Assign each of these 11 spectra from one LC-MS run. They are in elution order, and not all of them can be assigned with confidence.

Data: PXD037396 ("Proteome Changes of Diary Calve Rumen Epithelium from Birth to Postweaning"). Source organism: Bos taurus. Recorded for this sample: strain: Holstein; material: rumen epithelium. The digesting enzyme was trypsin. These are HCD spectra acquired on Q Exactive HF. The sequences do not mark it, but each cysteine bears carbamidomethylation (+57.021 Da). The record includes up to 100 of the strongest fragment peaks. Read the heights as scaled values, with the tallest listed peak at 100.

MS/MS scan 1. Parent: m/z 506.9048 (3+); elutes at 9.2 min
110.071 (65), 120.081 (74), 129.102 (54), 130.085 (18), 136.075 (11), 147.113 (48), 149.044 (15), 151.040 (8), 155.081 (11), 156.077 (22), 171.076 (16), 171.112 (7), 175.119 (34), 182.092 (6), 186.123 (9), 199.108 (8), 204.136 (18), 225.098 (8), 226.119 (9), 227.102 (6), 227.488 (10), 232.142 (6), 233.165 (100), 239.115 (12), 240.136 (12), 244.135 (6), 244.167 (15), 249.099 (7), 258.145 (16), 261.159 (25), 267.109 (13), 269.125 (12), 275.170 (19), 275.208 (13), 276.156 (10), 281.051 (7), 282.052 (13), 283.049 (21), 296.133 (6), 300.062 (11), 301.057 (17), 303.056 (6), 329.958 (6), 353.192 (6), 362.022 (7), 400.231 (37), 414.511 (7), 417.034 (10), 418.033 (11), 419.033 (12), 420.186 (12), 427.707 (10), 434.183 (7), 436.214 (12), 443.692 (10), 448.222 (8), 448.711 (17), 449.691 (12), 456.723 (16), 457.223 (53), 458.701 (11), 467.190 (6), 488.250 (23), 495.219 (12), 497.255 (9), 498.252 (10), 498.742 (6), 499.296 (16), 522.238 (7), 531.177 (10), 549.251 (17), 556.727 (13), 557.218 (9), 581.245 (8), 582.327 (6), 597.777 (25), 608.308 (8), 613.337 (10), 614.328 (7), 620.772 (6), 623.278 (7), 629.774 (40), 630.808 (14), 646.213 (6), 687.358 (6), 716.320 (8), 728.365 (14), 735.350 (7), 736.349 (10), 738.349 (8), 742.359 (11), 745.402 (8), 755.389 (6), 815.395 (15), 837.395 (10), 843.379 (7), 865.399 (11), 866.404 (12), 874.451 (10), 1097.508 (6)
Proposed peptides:
  IFPGNM[Oxidation]DN[Deamidated]NSHKK (0.45)
  IFPGNM[Oxidation]DNN[Deamidated]SHKK (0.30)
  IFP[Oxidation]GNMDN[Deamidated]NSHKK (0.20)
Same sequence; the site is what is uncertain.
Organism: Bos taurus
Precursor neutral mass: 1517.693 Da
Peak annotations (top candidate): y1 (147.113), y2 (275.208), y4 (499.296), y5 (613.337), y6 (728.365), y10^2+ (581.245), y11^2+ (629.774), y11^3+ (420.186), b2 (261.159), y1-18 (129.102), y1-17 (130.085), y10-64^2+ (549.251), y11-64^2+ (597.777), y11-18^2+ (620.772), a2 (233.165), int PGN (269.125), int SHK (353.192), int PGNM[Oxidation]DN[Deamidated] (646.213), H immonium (110.071), F immonium (120.081)

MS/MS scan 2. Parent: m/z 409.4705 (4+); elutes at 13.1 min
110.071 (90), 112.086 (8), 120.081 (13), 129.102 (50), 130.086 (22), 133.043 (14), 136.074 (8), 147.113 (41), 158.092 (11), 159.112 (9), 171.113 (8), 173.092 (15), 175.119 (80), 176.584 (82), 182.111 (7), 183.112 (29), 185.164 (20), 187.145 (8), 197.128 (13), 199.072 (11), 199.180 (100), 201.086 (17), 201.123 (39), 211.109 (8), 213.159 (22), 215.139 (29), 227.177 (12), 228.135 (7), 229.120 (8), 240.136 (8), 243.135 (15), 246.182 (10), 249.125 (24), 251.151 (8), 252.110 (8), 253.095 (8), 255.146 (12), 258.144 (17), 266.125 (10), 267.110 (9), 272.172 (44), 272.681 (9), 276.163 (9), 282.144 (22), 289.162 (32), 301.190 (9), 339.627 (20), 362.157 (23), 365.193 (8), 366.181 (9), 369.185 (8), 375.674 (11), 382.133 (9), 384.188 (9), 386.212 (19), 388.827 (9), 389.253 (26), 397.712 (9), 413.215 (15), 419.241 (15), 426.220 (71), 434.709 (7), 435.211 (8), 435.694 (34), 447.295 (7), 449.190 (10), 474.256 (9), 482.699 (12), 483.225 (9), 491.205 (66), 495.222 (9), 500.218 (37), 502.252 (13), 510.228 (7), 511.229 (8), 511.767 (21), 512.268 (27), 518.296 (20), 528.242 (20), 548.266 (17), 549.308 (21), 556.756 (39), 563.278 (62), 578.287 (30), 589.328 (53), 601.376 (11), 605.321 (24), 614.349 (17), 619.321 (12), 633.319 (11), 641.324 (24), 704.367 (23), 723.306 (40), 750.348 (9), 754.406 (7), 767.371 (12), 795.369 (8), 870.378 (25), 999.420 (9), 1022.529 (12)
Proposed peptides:
  KAAHETEIILDHEK at M+1 (0.90)
PTMs: none
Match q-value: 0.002
Organism: Bos taurus
Precursor neutral mass: 1633.853 Da (M+1 peak)
Order not fixed by the main ion series: K1-E7, H12-E13
Peak annotations: y1 (147.113), y3 (413.215), y4 (528.242), y5 (641.324), y6 (754.406), b7 (767.371), b7^2+ (384.188), y1-18 (129.102), y1-17 (130.086), y2-18 (258.144), y4-18 (510.228), b2-17 (183.112), b7-17 (750.348), b7-17^2+ (375.674), H immonium (110.071), y4-18 iso1 (511.229)

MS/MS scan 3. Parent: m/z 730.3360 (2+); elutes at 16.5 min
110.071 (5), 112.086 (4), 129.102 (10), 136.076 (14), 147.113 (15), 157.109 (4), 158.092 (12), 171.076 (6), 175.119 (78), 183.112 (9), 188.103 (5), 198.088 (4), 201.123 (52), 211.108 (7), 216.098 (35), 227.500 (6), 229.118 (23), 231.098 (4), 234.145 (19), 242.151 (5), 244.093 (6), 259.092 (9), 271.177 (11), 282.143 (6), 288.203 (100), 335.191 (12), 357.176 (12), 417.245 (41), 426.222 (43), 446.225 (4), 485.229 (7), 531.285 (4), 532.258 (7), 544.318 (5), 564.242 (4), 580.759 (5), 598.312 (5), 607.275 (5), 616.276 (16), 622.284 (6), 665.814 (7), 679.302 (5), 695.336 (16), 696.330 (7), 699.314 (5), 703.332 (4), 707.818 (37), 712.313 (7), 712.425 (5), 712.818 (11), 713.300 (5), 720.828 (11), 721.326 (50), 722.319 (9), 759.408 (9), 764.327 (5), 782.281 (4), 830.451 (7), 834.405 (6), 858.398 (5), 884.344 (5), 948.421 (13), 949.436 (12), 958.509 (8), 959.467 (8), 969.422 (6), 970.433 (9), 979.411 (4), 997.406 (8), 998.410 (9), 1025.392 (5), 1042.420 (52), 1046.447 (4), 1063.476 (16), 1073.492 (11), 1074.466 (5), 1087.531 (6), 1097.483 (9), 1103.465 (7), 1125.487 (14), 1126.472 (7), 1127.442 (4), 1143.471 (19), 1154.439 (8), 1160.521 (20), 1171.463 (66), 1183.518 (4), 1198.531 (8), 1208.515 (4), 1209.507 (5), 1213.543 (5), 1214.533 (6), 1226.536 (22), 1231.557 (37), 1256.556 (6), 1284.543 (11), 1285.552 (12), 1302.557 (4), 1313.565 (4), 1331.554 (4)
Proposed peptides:
  EVASNTEMIQTSK and a sodium ion in place of a proton (+21.982 Da), position not fixed by the fragments (0.90)
Organism: Bos taurus
Precursor neutral mass: 1458.657 Da
Peak annotations: y1 (147.113), y2 (234.145), y3 (335.191), y7 (858.398), y9 (1073.492), y10 (1160.521), y10^2+ (580.759), y11 (1231.557), y11^2+ (616.276), y12^2+ (665.814), b2 (229.118), b8 (884.344), b10 (1125.487), b11 (1226.536), b12 (1313.565), y1-18 (129.102), y4-17 (446.225), y11-18 (1213.543), y11-17 (1214.533), y11-18^2+ (607.275), b2-18 (211.108), b3-18 (282.143), b9-18 (979.411), b11-18 (1208.515), b11-17 (1209.507), a2 (201.123), a10 (1097.483), a11 (1198.531), prec-18^2+ (721.326)
Likely also present: TNYNDRYDEIR [z=2] - y1 (175.119), b2 (216.098), y2 (288.203), y3 (417.245), y5 (695.336), b6 (764.327), b8 (1042.420), b9 (1171.463), b10 (1284.543)

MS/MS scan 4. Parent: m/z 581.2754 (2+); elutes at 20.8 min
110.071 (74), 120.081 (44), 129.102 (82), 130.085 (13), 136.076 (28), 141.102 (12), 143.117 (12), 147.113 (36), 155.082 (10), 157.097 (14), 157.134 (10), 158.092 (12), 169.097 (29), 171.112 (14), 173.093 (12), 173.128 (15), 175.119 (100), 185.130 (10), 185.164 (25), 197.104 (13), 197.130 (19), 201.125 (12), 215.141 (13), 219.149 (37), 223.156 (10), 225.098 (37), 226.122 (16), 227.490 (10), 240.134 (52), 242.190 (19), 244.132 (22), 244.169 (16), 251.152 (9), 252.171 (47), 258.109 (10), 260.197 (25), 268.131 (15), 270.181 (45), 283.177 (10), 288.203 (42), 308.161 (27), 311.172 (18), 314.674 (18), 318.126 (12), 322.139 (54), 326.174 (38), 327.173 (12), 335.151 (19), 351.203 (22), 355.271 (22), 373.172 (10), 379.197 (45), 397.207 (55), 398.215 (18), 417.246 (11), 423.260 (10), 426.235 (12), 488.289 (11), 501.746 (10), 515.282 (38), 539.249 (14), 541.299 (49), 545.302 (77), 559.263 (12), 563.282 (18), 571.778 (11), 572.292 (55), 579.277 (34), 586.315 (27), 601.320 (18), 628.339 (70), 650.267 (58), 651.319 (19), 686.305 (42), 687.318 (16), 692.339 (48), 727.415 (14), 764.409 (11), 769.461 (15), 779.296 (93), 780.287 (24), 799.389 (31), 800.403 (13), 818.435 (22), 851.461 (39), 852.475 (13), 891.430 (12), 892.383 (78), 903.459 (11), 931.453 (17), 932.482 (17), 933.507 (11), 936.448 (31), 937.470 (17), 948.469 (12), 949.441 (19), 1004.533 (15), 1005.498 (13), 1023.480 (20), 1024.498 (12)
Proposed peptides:
  HSHIFGFCR at M+1 (0.95)
PTMs: only the fixed ones
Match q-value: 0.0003
Precursor neutral mass: 1160.536 Da (M+1 peak)
Order not fixed by the main ion series: F5-F7
Peak annotations: y1 (175.119), y2 (335.151), y5 (686.305), y6 (799.389), y7 (936.448), y8 (1023.480), b2 (225.098), y1-17 (158.092), y2-17 (318.126), a2 (197.104), H immonium (110.071), F immonium (120.081)

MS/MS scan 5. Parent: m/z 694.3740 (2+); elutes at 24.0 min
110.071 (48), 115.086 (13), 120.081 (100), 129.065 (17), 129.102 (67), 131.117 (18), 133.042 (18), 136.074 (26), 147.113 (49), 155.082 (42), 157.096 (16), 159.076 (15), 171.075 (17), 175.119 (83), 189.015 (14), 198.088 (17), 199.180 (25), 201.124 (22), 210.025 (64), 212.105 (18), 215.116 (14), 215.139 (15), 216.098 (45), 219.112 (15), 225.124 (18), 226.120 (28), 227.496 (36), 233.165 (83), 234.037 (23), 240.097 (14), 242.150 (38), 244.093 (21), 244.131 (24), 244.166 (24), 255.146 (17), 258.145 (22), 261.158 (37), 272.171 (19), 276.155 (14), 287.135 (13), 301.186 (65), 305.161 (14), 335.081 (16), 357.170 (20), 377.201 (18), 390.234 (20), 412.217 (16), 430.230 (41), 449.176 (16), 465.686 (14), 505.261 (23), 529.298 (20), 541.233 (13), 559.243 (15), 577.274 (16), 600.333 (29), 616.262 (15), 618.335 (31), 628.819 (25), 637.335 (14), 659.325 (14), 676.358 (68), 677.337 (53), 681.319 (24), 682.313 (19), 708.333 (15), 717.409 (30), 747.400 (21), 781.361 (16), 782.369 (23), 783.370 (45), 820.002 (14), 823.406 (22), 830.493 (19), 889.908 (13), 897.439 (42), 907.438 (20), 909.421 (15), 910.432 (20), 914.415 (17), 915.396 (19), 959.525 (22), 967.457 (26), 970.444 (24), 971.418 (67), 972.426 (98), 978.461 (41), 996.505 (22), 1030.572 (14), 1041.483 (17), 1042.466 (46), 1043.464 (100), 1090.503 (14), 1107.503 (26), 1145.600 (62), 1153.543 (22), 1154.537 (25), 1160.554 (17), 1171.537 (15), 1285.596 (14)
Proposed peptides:
  IQDAEIVLDKDK at M+1 (0.99)
PTMs: none
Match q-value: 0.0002
Organism: Bos taurus
Precursor neutral mass: 1386.733 Da (M+1 peak)
Order not fixed by the main ion series: K10-D11
Peak annotations: y1 (147.113), y3 (390.234), y4 (505.261), y5 (618.335), y6 (717.409), y7 (830.493), y8 (959.525), y9 (1030.572), y10 (1145.600), y11^2+ (637.335), b2 (242.150), b3 (357.170), y1-18 (129.102), y2-18 (244.131), y5-18 (600.333), y11-17^2+ (628.819), b2-17 (225.124)

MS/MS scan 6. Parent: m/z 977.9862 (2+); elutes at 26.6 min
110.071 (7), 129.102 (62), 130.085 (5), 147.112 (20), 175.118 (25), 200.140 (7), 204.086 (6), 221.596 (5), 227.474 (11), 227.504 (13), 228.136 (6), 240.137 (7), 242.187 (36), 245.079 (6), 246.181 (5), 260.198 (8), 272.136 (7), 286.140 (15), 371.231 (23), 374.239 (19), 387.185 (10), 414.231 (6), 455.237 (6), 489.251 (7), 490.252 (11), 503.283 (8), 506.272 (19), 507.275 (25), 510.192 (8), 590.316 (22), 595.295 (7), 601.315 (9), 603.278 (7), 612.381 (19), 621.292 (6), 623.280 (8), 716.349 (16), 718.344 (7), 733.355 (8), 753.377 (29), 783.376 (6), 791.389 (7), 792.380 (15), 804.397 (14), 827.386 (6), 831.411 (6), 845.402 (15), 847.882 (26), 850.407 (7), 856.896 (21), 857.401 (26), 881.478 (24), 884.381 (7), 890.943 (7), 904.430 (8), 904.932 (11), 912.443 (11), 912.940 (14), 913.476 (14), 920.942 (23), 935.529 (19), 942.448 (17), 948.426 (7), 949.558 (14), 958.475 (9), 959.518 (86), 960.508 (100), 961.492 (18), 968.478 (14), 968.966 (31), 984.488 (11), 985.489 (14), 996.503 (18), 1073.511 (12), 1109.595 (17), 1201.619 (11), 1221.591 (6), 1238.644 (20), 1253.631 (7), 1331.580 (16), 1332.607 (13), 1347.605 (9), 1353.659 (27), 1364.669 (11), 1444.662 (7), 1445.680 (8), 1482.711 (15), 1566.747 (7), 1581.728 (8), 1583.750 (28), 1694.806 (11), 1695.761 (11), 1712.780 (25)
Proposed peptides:
  LKETEDELDKYSENLK at M+1 (0.99)
PTMs: none
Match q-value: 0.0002
Organism: Bos taurus
Precursor neutral mass: 1953.958 Da (M+1 peak)
Order not fixed by the main ion series: none
Peak annotations: y1 (147.112), y2 (260.198), y3 (374.239), y4 (503.283), y5 (590.316), y6 (753.377), y7 (881.478), y8 (996.503), y9 (1109.595), y10 (1238.644), y11 (1353.659), y12 (1482.711), y13 (1583.750), y13^2+ (792.380), y14 (1712.780), y14^2+ (856.896), y15^2+ (920.942), b2 (242.187), b3 (371.231), b5 (601.315), b6 (716.349), b7 (845.402), b8 (958.475), b9 (1073.511), b11 (1364.669), b14 (1694.806), b14^2+ (847.882), b15^2+ (904.430), y1-18 (129.102), y1-17 (130.085), y10-17 (1221.591), y13-17 (1566.747), y13-18^2+ (783.376), y14-17 (1695.761), y15-17^2+ (912.443), b7-18 (827.386), b11-17 (1347.605), prec-18^2+ (968.478), prec-17^2+ (968.966), int NL-28 (200.140), int NL (228.136), int ED (245.079), y14^2+ iso1 (857.401), b15^2+ iso1 (904.932), y15-17^2+ iso1 (912.940)

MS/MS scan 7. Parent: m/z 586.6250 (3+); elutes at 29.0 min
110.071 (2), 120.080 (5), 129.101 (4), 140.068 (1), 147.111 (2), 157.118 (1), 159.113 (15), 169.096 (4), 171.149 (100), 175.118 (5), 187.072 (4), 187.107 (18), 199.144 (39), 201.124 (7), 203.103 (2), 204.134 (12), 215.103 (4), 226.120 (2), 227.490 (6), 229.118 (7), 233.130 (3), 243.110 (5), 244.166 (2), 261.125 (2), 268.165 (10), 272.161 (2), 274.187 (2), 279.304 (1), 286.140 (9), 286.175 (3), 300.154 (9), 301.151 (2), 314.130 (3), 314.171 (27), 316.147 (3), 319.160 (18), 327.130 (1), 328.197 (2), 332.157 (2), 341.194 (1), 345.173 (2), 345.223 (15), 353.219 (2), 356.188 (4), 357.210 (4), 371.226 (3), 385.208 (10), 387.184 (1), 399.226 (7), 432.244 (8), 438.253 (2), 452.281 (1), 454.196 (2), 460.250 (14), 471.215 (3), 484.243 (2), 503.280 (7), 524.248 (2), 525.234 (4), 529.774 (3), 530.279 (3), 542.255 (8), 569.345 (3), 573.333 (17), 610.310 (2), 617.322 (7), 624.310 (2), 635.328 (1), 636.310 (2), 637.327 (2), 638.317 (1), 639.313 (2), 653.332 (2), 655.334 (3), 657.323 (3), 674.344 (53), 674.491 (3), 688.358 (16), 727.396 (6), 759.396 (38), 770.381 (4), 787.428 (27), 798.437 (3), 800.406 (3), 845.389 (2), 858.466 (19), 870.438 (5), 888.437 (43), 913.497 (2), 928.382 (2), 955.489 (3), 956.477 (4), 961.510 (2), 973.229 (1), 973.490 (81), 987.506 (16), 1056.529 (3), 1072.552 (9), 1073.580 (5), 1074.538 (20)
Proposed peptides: no peptide assigned
Precursor neutral mass: 1756.853 Da

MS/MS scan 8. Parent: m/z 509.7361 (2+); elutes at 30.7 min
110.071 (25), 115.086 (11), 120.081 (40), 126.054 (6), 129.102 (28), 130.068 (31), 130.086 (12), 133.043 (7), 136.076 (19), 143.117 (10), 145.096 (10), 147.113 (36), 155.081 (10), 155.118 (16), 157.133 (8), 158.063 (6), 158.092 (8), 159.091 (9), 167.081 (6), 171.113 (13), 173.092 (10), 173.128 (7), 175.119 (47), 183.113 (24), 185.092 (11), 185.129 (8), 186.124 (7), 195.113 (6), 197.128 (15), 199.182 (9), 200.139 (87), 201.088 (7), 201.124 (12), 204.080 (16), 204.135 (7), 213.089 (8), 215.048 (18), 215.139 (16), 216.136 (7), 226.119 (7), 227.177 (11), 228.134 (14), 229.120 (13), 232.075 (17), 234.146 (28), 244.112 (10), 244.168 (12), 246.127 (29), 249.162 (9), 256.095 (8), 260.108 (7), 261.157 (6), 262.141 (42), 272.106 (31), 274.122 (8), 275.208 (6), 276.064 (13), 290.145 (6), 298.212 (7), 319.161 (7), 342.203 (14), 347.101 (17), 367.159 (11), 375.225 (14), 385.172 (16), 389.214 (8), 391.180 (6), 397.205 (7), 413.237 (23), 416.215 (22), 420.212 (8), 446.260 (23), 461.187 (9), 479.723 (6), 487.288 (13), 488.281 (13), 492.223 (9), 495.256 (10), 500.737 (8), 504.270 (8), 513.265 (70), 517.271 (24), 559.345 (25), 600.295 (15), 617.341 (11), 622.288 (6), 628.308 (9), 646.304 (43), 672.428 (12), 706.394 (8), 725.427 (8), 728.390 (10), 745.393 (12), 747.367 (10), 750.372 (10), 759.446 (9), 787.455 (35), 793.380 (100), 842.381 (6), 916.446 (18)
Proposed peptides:
  [Delta:H(2)C(2)]-MNFSPPGDK (0.90)
PTMs: an acetaldehyde adduct on the N-terminus
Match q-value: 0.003
Organism: Bos taurus
Precursor neutral mass: 1017.458 Da
Order not fixed by the main ion series: none
Peak annotations: y1 (147.113), y2 (262.141), y3 (319.161), y4 (416.215), y5 (513.265), y6 (600.295), y7 (747.367), b1 (158.063), b2 (272.106), y1-18 (129.102), y1-17 (130.086), y5-18 (495.256), a1 (130.068), a2 (244.112), a3 (391.180), int PPGD (367.159), F immonium (120.081)

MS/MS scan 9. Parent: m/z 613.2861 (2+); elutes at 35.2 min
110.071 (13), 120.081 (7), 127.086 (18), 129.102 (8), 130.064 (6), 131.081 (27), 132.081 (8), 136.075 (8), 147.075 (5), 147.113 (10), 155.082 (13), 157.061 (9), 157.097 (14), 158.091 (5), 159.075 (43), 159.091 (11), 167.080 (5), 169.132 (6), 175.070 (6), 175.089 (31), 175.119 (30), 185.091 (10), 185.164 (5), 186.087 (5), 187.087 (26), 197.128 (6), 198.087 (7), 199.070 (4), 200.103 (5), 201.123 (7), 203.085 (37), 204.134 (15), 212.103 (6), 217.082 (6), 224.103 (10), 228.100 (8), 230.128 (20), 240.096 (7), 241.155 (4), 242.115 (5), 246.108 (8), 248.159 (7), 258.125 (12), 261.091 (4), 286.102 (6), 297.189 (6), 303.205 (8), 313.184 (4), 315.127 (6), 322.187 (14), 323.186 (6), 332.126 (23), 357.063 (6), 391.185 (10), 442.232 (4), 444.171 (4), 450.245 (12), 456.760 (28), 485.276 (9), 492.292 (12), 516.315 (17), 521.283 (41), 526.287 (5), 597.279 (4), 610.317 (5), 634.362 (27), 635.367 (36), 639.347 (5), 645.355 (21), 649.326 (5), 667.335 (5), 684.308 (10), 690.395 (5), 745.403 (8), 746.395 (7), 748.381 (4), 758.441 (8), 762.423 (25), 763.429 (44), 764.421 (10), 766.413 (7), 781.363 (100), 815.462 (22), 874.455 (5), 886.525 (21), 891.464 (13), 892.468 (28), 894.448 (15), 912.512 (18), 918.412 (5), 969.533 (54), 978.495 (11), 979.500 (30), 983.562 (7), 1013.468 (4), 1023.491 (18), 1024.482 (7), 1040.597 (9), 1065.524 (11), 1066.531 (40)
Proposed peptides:
  AMELPSMYQR (0.99)
PTMs: none
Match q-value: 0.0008
Organism: Bos taurus
Precursor neutral mass: 1224.558 Da
Order not fixed by the main ion series: A1-M2, M7-Q9
Peak annotations: y1 (175.119), y4 (597.279), y5 (684.308), y6 (781.363), y6^2+ (391.185), y7 (894.448), y8 (1023.491), b2 (203.085), b3 (332.126), y1-17 (158.091), a2 (175.089), Y immonium (136.075)

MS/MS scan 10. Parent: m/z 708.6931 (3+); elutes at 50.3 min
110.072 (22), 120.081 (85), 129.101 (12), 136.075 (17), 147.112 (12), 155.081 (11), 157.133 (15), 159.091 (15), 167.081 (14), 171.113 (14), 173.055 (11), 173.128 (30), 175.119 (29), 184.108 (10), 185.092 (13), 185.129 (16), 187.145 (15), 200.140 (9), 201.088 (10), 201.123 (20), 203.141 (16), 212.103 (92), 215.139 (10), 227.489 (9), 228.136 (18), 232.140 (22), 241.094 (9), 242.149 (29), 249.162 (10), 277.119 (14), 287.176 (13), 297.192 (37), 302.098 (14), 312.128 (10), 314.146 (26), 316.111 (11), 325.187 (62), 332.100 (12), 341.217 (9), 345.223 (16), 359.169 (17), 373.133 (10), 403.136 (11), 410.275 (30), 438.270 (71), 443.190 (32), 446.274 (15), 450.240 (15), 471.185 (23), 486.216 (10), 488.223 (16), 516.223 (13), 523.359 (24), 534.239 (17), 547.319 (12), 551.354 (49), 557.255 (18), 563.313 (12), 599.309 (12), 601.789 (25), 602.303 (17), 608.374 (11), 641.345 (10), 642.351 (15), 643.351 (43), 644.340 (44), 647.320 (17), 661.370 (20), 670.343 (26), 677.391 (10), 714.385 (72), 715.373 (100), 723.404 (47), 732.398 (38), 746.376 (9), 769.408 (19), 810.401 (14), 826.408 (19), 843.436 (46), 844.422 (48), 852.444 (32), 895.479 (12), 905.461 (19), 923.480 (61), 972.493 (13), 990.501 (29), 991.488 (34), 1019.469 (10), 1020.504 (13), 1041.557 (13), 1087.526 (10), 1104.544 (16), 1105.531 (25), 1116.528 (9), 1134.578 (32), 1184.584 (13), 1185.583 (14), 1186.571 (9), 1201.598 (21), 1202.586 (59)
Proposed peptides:
  PGGLLLGDEAPNFE[Dehydrated]ANTTIGR (0.70)
  PGGLLLGDEAPNFEANT[Dehydrated]TIGR (0.15)
Same sequence; the site is what is uncertain.
Organism: Bos taurus
Precursor neutral mass: 2123.057 Da
Peak annotations (top candidate): y1 (175.119), y2 (232.140), y3 (345.223), y4 (446.274), y5 (547.319), y6 (661.370), y7 (732.398), y8 (843.436), y9 (990.501), y10 (1104.544), y11 (1201.598), b2 (155.081), b3 (212.103), b4 (325.187), b5 (438.270), b6 (551.354), b7 (608.374), b8 (723.404), b9 (852.444), b10 (923.480), b12 (1134.578), y6-18 (643.351), y6-17 (644.340), y7-18 (714.385), y7-17 (715.373), y8-17 (826.408), y9-18 (972.493), y10-17 (1087.526), b10-18 (905.461), a3 (184.108), a4 (297.192), a5 (410.275), a6 (523.359), int GL (171.113), int GD (173.055), int TI-28 (187.145), int EA (201.088), int TI (215.139), int GDE (302.098), int DEA (316.111), int GGLL (341.217), int PNF (359.169), int GDEA (373.133), F immonium (120.081)

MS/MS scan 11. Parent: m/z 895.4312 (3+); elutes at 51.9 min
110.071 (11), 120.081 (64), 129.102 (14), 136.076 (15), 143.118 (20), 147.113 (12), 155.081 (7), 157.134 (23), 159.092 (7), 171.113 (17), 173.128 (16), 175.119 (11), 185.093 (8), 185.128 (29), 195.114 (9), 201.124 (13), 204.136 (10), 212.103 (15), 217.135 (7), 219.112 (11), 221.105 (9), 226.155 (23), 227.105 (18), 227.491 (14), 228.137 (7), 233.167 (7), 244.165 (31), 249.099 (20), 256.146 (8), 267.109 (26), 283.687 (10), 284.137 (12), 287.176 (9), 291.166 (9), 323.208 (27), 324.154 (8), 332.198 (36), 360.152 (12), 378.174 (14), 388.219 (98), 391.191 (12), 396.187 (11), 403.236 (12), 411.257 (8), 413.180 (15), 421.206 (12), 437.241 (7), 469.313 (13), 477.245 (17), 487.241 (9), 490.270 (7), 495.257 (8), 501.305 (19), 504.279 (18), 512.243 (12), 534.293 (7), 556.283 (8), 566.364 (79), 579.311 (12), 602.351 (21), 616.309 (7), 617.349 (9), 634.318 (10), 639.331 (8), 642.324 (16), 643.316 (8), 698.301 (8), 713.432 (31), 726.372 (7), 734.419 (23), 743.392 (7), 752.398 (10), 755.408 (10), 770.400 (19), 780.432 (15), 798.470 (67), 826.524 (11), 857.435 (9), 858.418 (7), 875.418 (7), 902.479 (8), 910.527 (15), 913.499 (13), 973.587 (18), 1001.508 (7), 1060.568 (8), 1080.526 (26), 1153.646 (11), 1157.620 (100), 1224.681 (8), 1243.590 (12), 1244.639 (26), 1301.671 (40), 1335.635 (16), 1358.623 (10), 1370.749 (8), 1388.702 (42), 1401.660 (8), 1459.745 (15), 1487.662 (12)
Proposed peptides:
  TVLDNLSPEVQEDYGQDYILSER at M+1 (0.90)
PTMs: none
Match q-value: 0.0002
Organism: Bos taurus
Precursor neutral mass: 2683.272 Da (M+1 peak)
Order not fixed by the main ion series: T1-V2, L3-S7, P8-Q11, G15-D17, S21-E22
Peak annotations: y1 (175.119), y3 (391.191), y4 (504.279), y5 (617.349), y6 (780.432), y9 (1080.526), y10 (1243.590), y11 (1358.623), y12 (1487.662), b2 (201.124), b7 (743.392), b6-17 (639.331), b7-17 (726.372), a2 (173.128), Y immonium (136.076)